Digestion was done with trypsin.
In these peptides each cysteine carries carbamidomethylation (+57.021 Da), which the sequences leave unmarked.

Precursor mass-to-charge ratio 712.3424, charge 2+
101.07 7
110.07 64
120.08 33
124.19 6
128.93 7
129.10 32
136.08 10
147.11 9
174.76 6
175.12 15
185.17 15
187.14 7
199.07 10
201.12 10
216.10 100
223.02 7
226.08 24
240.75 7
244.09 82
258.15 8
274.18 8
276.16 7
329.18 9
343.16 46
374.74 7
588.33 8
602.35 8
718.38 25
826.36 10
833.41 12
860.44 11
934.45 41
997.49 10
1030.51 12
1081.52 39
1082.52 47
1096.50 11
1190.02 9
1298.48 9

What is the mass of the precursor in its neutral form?
Using (m/z − 1.00728) × 2, the mass is 1422.670 Da.

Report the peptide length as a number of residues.
It has 13 residues.

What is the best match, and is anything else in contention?
NEVFTDSANGITR
Match confidence: confident, 99%
Also possible: -

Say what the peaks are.
- 175.12: y1
- 276.16: y2
- 718.38: y7
- 833.41: y8
- 934.45: y9
- 1081.52: y10
- 244.09: b2
- 343.16: b3
- 226.08: b2-18
- 216.10: a2
- 120.08: imm(F)
- 1082.52: y10 isotope

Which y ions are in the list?
y1, y2, y7, y8, y9 and y10.